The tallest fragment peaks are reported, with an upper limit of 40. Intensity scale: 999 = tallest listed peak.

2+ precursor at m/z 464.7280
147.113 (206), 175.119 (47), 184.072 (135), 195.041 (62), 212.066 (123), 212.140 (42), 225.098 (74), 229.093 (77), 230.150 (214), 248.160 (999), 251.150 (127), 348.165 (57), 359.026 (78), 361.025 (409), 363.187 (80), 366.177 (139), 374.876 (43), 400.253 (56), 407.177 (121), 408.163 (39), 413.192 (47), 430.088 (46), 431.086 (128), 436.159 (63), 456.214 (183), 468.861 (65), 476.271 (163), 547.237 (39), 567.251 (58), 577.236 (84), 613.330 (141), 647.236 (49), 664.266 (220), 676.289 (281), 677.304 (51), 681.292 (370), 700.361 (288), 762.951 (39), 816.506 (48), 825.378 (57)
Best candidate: NNSHLDTK [99%]
PTMs: none; Chemical formula: C37H61N13O15; Calculated mass: 927.4410 Da; Bonds covered: 6 of 7; Observed mass: 927.441 Da; Residues whose order the peaks leave open: none
Peak labels:
- 248.160: y2
- 681.292: b6
- 700.361: y6
- 664.266: b6-NH3
- 230.150: y2-H2O
- 147.113: y1
- 456.214: precursor-NH3++
- 476.271: y4
- 613.330: y5
- 366.177: int HLD
- 251.150: int HL
- 212.066: b2-NH3
- 363.187: y3
- 229.093: b2
- 225.098: int SH
- 436.159: b4-NH3

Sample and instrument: Sample: Arabidopsis thaliana. Cleaved with trypsin.